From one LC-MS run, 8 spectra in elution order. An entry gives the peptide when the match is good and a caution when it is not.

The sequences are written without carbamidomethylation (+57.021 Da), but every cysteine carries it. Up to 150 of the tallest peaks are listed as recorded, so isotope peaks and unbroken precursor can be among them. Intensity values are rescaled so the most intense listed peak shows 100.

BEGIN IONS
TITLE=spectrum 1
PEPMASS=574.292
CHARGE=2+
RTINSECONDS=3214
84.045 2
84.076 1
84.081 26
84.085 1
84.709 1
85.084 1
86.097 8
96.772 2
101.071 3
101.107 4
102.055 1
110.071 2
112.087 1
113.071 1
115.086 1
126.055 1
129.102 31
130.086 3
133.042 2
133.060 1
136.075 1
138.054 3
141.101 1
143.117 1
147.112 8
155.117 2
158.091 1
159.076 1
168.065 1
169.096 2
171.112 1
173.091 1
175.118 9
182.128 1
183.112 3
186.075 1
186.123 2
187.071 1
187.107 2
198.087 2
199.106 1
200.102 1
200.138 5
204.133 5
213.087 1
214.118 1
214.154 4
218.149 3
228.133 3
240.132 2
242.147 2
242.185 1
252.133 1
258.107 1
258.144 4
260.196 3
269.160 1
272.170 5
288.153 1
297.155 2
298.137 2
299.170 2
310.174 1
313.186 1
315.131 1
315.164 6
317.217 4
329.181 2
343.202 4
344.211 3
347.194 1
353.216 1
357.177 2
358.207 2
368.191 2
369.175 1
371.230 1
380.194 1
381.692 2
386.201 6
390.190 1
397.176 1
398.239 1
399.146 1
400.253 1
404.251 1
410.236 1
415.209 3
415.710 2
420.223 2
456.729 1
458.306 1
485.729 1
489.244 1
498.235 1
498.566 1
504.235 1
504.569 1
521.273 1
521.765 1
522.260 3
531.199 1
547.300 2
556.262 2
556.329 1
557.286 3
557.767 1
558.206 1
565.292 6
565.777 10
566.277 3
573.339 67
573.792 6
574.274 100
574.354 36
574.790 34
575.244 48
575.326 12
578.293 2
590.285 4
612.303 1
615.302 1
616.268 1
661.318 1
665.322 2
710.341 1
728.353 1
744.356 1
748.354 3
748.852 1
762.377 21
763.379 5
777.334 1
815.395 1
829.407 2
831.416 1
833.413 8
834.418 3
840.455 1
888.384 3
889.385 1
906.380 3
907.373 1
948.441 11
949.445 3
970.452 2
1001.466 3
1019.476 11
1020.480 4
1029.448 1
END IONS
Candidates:
1. KADAPSGTCIK (very likely)
2. KADAPSGTCLK (long shot)
Mass alone cannot separate the I and L versions.
PTMs: only the fixed ones
Calculated mass: 1146.5703 Da
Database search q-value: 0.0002
Assigned peaks (first sequence): [(147.112, "y1"), (260.196, "y2"), (420.223, "y3"), (521.273, "y4"), (578.293, "y5"), (665.322, "y6"), (762.377, "y7"), (381.692, "y7^2+"), (833.413, "y8"), (948.441, "y9"), (1019.476, "y10"), (200.138, "b2"), (315.164, "b3"), (386.201, "b4"), (728.353, "b8"), (888.384, "b9"), (1001.466, "b10"), (129.102, "y1-H2O"), (130.086, "y1-NH3"), (242.185, "y2-H2O"), (815.395, "y8-H2O"), (182.128, "b2-H2O"), (183.112, "b2-NH3"), (297.155, "b3-H2O"), (298.137, "b3-NH3"), (368.191, "b4-H2O"), (369.175, "b4-NH3"), (710.341, "b8-H2O"), (101.107, "a1"), (358.207, "a4"), (565.777, "precursor-NH3^2+"), (141.101, "int. AP-CO"), (159.076, "int. GT"), (169.096, "int. AP"), (187.071, "int. AD"), (258.107, "int. ADA"), (616.268, "int. PSGTCI"), (84.081, "immonium K-NH3"), (86.097, "immonium L/I"), (133.042, "immonium C(cam)"), (85.084, "immonium K-NH3 isotope"), (566.277, "precursor-NH3^2+ isotope"), (763.379, "y7 isotope"), (834.418, "y8 isotope"), (889.385, "b9 isotope"), (949.445, "y9 isotope"), (1020.480, "y10 isotope")]

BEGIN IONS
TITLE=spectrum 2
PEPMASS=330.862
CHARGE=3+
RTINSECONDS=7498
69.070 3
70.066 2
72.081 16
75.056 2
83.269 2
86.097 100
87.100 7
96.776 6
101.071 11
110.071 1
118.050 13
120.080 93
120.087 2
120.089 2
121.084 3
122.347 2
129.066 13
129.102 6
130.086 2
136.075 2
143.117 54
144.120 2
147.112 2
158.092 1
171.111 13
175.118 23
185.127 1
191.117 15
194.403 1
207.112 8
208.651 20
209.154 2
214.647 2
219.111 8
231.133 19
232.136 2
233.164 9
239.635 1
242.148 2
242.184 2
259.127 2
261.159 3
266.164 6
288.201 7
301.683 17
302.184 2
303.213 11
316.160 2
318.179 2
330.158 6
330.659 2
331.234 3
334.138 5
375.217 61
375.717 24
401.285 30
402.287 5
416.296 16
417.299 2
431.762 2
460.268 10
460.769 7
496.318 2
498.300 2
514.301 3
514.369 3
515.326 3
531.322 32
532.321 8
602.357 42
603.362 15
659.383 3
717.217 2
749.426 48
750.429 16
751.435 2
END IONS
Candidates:
1. AGIFADLKR (near certain)
PTMs: none
Calculated mass: 989.5658 Da
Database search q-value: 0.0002
Assigned peaks: [(175.118, "y1"), (303.213, "y2"), (416.296, "y3"), (208.651, "y3^2+"), (531.322, "y4"), (266.164, "y4^2+"), (602.357, "y5"), (301.683, "y5^2+"), (749.426, "y6"), (375.217, "y6^2+"), (431.762, "y7^2+"), (460.268, "y8^2+"), (129.066, "b2"), (242.148, "b3"), (158.092, "y1-NH3"), (514.301, "y4-NH3"), (101.071, "a2"), (143.117, "int. GI-CO"), (171.111, "int. GI"), (191.117, "int. FA-CO"), (219.111, "int. FA"), (233.164, "int. IF-CO"), (242.184, "int. LK"), (261.159, "int. IF"), (318.179, "int. GIF"), (334.138, "int. FAD"), (86.097, "immonium L/I"), (120.080, "immonium F"), (87.100, "immonium L/I isotope"), (121.084, "immonium F isotope"), (144.120, "int. GI-CO isotope"), (209.154, "y3^2+ isotope"), (302.184, "y5^2+ isotope"), (375.717, "y6^2+ isotope"), (417.299, "y3 isotope"), (460.769, "y8^2+ isotope"), (532.321, "y4 isotope"), (603.362, "y5 isotope"), (750.429, "y6 isotope"), (751.435, "y6 2nd isotope")]

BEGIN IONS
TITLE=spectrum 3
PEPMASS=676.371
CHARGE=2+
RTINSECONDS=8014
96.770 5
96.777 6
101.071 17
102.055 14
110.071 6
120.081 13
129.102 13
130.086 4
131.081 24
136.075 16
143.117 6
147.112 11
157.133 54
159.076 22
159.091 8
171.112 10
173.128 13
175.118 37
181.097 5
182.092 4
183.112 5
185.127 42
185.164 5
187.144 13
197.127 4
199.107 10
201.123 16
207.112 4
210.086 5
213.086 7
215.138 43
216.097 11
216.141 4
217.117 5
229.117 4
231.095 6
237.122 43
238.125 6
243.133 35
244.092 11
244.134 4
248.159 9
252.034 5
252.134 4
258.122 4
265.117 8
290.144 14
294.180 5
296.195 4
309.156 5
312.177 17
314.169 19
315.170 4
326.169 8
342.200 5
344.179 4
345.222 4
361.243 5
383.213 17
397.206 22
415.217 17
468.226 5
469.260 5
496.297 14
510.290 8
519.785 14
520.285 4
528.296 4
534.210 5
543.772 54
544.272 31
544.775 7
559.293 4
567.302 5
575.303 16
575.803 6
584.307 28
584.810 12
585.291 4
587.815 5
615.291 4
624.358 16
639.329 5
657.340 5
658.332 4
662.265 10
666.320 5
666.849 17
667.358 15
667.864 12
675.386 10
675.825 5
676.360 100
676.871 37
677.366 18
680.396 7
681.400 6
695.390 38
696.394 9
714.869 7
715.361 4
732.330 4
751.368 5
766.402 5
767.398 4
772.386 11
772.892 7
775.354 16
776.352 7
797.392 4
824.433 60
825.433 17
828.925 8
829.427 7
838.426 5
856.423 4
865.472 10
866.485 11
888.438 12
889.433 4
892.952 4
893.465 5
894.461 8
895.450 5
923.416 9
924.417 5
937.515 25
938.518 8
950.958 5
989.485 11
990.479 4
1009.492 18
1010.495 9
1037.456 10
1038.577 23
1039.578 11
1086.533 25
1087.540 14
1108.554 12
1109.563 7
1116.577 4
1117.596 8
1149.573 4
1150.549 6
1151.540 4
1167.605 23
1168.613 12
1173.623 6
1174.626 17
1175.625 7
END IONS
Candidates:
1. AIETLEAQLAHR (near certain)
PTMs: none
Calculated mass: 1350.7256 Da
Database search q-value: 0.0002
Assigned peaks: [(175.118, "y1"), (312.177, "y2"), (383.213, "y3"), (496.297, "y4"), (624.358, "y5"), (695.390, "y6"), (824.433, "y7"), (937.515, "y8"), (469.260, "y8^2+"), (519.785, "y9^2+"), (1167.605, "y10"), (584.307, "y10^2+"), (185.127, "b2"), (314.169, "b3"), (415.217, "b4"), (528.296, "b5"), (657.340, "b6"), (575.303, "y10-H2O^2+"), (397.206, "b4-H2O"), (510.290, "b5-H2O"), (639.329, "b6-H2O"), (838.426, "b8-H2O"), (157.133, "a2"), (326.169, "int. IET-H2O"), (344.179, "int. IET"), (101.071, "immonium Q"), (102.055, "immonium E"), (110.071, "immonium H"), (315.170, "b3 isotope"), (520.285, "y9^2+ isotope"), (575.803, "y10-H2O^2+ isotope"), (584.810, "y10^2+ isotope"), (696.394, "y6 isotope"), (825.433, "y7 isotope"), (938.518, "y8 isotope"), (1168.613, "y10 isotope")]

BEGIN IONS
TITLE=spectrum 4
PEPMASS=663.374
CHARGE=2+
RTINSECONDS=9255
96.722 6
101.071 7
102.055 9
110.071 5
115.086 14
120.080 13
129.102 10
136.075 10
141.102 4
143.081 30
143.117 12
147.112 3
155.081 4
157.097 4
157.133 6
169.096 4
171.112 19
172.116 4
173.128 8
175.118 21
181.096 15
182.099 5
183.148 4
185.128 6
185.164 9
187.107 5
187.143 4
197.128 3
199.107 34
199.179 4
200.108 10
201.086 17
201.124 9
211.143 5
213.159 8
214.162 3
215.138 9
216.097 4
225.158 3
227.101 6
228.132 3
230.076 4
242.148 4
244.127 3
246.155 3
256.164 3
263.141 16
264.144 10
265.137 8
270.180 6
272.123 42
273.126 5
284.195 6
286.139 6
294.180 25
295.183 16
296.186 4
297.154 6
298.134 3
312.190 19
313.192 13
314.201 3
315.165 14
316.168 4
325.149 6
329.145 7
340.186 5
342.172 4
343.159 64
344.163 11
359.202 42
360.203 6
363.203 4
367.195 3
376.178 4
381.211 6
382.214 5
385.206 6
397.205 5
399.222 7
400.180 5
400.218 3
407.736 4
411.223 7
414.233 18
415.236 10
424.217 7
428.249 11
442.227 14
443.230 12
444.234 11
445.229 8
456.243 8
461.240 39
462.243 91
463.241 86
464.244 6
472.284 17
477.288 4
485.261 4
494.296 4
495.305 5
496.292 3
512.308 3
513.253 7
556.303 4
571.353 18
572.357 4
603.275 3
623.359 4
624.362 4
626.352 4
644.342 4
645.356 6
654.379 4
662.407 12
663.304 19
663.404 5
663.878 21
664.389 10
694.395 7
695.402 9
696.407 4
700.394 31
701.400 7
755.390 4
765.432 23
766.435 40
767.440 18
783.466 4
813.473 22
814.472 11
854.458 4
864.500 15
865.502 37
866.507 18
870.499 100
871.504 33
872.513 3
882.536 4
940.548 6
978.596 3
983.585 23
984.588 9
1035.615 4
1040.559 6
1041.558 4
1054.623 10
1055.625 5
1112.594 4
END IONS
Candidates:
1. AAAELGIEVIPSR (toss-up)
2. AAEALGIEVIPSR (long shot)
Two adjacent residues could be the other way round.
Assigned peaks (first sequence): [(175.118, "y1"), (359.202, "y3"), (472.284, "y4"), (571.353, "y5"), (700.394, "y6"), (813.473, "y7"), (870.499, "y8"), (983.585, "y9"), (143.081, "b2"), (343.159, "b4"), (456.243, "b5"), (626.352, "b7"), (755.390, "b8"), (854.458, "b9"), (342.172, "y3-NH3"), (325.149, "b4-H2O"), (115.086, "a2"), (315.165, "a4"), (428.249, "a5"), (272.123, "int. AAE"), (284.195, "int. LGI"), (385.206, "int. AAEL"), (399.222, "int. GIEV"), (102.055, "immonium E"), (273.126, "int. AAE isotope"), (316.168, "a4 isotope"), (344.163, "b4 isotope"), (360.203, "y3 isotope"), (572.357, "y5 isotope"), (701.400, "y6 isotope"), (814.472, "y7 isotope"), (871.504, "y8 isotope"), (872.513, "y8 2nd isotope"), (984.588, "y9 isotope")]

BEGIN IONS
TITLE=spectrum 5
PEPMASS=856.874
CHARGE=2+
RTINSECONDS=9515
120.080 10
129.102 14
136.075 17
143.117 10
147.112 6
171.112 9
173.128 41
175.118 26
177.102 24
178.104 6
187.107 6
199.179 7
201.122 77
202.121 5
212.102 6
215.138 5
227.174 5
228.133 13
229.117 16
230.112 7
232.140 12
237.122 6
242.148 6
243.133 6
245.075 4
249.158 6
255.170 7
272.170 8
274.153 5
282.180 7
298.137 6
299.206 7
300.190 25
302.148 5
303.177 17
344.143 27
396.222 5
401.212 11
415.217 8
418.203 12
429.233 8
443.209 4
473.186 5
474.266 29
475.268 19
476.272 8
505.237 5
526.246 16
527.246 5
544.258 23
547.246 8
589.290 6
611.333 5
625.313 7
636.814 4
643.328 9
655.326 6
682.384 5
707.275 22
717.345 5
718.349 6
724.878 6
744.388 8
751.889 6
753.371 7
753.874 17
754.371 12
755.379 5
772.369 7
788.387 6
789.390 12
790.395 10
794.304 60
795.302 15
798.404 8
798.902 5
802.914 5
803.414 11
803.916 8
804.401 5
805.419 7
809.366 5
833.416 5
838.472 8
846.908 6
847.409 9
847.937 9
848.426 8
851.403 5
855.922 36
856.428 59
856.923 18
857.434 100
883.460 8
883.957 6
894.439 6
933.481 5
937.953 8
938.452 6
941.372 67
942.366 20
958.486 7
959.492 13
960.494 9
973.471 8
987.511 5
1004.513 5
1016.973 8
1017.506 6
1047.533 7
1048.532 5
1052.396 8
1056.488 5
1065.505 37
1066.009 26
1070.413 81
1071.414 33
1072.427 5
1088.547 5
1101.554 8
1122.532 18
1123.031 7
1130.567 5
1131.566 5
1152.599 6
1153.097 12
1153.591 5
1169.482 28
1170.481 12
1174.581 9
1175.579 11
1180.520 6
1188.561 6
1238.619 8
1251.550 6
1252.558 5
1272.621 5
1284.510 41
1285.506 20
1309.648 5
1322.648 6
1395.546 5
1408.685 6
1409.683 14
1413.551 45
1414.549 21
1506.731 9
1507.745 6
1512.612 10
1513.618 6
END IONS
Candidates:
1. SLVEDVEFSCEDAGR (near certain)
PTMs: only the fixed ones
Calculated mass: 1711.7359 Da
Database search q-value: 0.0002
Assigned peaks: [(175.118, "y1"), (232.140, "y2"), (303.177, "y3"), (418.203, "y4"), (547.246, "y5"), (707.275, "y6"), (794.304, "y7"), (941.372, "y8"), (1070.413, "y9"), (1169.482, "y10"), (1284.510, "y11"), (1413.551, "y12"), (1512.612, "y13"), (201.122, "b2"), (300.190, "b3"), (429.233, "b4"), (544.258, "b5"), (643.328, "b6"), (772.369, "b7"), (1052.396, "y9-H2O"), (1395.546, "y12-H2O"), (282.180, "b3-H2O"), (526.246, "b5-H2O"), (625.313, "b6-H2O"), (173.128, "a2"), (229.117, "int. VE"), (245.075, "int. ED"), (344.143, "int. VED"), (443.209, "int. VEDV"), (473.186, "int. EDVE"), (120.080, "immonium F"), (527.246, "b5-H2O isotope"), (795.302, "y7 isotope"), (1071.414, "y9 isotope"), (1170.481, "y10 isotope"), (1285.506, "y11 isotope"), (1414.549, "y12 isotope"), (1513.618, "y13 isotope")]

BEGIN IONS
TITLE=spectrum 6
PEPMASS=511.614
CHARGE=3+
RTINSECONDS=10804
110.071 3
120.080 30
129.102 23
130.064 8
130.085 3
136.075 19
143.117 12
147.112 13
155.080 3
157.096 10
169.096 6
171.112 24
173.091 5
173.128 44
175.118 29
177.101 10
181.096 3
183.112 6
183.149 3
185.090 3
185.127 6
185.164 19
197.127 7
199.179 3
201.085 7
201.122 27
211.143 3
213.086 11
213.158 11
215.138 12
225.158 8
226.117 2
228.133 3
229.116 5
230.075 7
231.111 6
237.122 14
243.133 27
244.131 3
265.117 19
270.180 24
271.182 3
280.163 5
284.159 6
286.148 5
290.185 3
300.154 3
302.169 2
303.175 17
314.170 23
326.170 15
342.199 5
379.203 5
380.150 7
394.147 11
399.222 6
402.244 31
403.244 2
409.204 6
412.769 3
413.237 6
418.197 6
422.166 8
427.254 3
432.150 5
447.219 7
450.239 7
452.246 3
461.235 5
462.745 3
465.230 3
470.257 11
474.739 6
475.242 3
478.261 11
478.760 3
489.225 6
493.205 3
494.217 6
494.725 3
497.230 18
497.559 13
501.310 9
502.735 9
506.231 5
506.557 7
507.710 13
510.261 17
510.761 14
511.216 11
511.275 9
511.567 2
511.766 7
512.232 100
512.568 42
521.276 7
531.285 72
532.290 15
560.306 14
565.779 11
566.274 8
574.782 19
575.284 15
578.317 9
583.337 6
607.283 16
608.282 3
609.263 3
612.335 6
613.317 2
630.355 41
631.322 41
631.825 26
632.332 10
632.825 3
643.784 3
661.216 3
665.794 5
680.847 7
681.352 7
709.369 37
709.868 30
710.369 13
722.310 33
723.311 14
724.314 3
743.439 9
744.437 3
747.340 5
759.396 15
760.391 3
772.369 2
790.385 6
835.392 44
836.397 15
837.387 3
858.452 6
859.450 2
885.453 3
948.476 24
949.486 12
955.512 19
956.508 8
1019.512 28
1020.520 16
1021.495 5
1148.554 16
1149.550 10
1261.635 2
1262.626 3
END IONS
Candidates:
1. TVTYLPDLVEVQR (near certain)
PTMs: none
Calculated mass: 1531.8246 Da
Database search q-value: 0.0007
Assigned peaks: [(175.118, "y1"), (303.175, "y2"), (402.244, "y3"), (531.285, "y4"), (630.355, "y5"), (743.439, "y6"), (858.452, "y7"), (955.512, "y8"), (478.261, "y8^2+"), (201.122, "b2"), (302.169, "b3"), (465.230, "b4"), (578.317, "b5"), (790.385, "b7"), (286.148, "y2-NH3"), (612.335, "y5-H2O"), (613.317, "y5-NH3"), (183.112, "b2-H2O"), (284.159, "b3-H2O"), (447.219, "b4-H2O"), (560.306, "b5-H2O"), (772.369, "b7-H2O"), (885.453, "b8-H2O"), (173.128, "a2"), (326.170, "int. LPD"), (342.199, "int. LVE"), (136.075, "immonium Y"), (403.244, "y3 isotope"), (478.760, "y8^2+ isotope"), (532.290, "y4 isotope"), (744.437, "y6 isotope"), (859.450, "y7 isotope"), (956.508, "y8 isotope")]

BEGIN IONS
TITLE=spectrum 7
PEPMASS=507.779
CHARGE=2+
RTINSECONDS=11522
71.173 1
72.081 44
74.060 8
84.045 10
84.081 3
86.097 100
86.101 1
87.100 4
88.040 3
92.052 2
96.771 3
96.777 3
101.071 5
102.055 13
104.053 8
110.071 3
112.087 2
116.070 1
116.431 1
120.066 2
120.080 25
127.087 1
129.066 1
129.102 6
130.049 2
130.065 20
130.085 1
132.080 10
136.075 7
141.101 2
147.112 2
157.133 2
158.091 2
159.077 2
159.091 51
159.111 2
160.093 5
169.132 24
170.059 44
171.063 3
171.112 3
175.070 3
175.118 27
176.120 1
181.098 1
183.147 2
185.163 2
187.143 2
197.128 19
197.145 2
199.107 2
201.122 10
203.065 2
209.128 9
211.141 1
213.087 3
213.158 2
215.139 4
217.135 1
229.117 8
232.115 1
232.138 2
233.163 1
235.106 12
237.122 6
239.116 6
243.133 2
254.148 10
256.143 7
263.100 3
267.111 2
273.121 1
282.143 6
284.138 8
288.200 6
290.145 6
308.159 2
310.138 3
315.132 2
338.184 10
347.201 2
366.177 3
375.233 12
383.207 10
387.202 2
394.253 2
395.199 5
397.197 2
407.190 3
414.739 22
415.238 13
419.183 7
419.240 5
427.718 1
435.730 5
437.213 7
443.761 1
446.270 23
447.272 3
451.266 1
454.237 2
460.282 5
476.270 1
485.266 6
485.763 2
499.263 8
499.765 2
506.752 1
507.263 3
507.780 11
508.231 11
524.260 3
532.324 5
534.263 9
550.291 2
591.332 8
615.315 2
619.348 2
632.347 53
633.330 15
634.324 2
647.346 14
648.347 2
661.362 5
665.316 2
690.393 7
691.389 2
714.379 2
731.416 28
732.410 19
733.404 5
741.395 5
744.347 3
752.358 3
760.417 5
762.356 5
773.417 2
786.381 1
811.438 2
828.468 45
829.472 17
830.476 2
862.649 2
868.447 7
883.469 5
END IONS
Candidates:
1. WPVWASLR (near certain)
PTMs: none
Calculated mass: 1013.5447 Da
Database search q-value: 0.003
Assigned peaks: [(175.118, "y1"), (288.200, "y2"), (375.233, "y3"), (446.270, "y4"), (632.347, "y5"), (731.416, "y6"), (828.468, "y7"), (414.739, "y7^2+"), (284.138, "b2"), (383.207, "b3"), (158.091, "y1-NH3"), (615.315, "y5-NH3"), (811.438, "y7-NH3"), (256.143, "a2"), (499.263, "precursor-NH3^2+"), (507.780, "precursor^2+"), (159.077, "int. AS"), (169.132, "int. PV-CO"), (197.128, "int. PV"), (201.122, "int. SL"), (72.081, "immonium V"), (86.097, "immonium L/I"), (112.087, "immonium R-NH3"), (159.091, "immonium W"), (87.100, "immonium L/I isotope"), (160.093, "immonium W isotope"), (176.120, "y1 isotope"), (415.238, "y7^2+ isotope"), (447.272, "y4 isotope"), (499.765, "precursor-NH3^2+ isotope"), (829.472, "y7 isotope"), (830.476, "y7 2nd isotope")]

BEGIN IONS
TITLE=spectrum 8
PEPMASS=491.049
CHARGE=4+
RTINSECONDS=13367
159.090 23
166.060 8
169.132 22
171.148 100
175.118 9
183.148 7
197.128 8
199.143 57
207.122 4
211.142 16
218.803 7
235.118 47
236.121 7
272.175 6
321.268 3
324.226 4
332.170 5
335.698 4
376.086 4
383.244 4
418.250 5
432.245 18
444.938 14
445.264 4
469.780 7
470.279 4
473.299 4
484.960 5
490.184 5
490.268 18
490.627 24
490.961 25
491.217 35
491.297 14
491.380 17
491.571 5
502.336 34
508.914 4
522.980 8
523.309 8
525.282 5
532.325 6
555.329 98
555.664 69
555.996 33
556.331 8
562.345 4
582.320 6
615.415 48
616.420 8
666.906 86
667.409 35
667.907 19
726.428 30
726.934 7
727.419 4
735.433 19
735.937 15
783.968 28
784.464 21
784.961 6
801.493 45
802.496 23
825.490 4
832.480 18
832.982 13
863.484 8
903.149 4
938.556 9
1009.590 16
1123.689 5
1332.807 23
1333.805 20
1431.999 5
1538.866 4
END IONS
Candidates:
1. VVVPPHPLIAHWLTLLR (near certain)
PTMs: none
Calculated mass: 1960.1775 Da
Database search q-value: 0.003
Assigned peaks: [(175.118, "y1"), (502.336, "y4"), (615.415, "y5"), (801.493, "y6"), (938.556, "y7"), (469.780, "y7^2+"), (1009.590, "y8"), (1332.807, "y11"), (666.906, "y11^2+"), (444.938, "y11^3+"), (735.433, "y12^2+"), (783.968, "y13^2+"), (522.980, "y13^3+"), (832.480, "y14^2+"), (555.329, "y14^3+"), (199.143, "b2"), (726.428, "b7"), (171.148, "a2"), (169.132, "int. VP-CO"), (183.148, "int. PL-CO"), (197.128, "int. VP"), (207.122, "int. PH-CO"), (211.142, "int. PL"), (235.118, "int. PH"), (324.226, "int. PLI"), (332.170, "int. PPH"), (532.325, "int. PLIAH"), (159.090, "immonium W"), (236.121, "int. PH isotope"), (470.279, "y7^2+ isotope"), (523.309, "y13^3+ isotope"), (555.664, "y14^3+ isotope"), (555.996, "y14^3+ 2nd isotope"), (556.331, "y14^3+ 3rd isotope"), (616.420, "y5 isotope"), (667.409, "y11^2+ isotope"), (667.907, "y11^2+ 2nd isotope"), (735.937, "y12^2+ isotope"), (784.464, "y13^2+ isotope"), (784.961, "y13^2+ 2nd isotope"), (802.496, "y6 isotope"), (832.982, "y14^2+ isotope"), (1333.805, "y11 isotope")]

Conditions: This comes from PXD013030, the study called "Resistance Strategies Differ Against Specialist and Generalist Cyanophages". Experimental condition: organism: Synechococcus; treatment: cyanophage infection. enzyme=trypsin. Spectra were recorded on Q Exactive using HCD fragmentation.